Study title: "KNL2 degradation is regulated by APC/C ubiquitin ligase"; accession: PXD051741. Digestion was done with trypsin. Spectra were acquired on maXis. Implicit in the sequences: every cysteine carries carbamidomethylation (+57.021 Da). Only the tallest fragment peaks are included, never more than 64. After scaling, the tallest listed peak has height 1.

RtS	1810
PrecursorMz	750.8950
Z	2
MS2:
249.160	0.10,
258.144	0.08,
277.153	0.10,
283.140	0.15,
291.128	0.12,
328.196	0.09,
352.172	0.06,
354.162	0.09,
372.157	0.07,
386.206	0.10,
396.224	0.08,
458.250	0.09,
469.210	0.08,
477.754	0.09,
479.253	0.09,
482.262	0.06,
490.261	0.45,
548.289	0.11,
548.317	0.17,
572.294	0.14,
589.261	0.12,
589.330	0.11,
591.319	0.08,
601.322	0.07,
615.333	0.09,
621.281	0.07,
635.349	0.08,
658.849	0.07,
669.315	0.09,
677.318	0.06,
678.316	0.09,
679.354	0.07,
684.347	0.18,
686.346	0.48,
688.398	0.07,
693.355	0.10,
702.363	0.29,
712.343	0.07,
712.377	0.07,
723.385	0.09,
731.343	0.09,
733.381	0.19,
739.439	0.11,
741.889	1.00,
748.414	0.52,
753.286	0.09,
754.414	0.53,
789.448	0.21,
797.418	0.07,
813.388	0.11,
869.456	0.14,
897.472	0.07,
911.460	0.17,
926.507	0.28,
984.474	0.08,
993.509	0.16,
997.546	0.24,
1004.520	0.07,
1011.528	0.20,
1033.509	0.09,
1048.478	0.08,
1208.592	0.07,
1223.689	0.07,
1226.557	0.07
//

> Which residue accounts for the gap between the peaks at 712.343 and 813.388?
Gap: 101.045 | Match: threonine (T) | Residue mass: 101.048

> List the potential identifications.
#1 EGLGFAHTVVSQQK (0.99)

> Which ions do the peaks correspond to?
258.144: y2-NH3+; 386.206: y3-NH3+; 490.261: y4+; 589.330: y5+; 601.322: y11++; 684.347: a7+; 688.398: y6+; 712.343: b7+; 741.889: precursor-H2O++; 789.448: y7+; 813.388: b8+; 926.507: y8+; 993.509: b10-H2O+; 997.546: y9+; 1011.528: b10+

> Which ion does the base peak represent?
m/z 741.889 is labelled precursor-H2O++, which refers to the whole peptide after loss of water.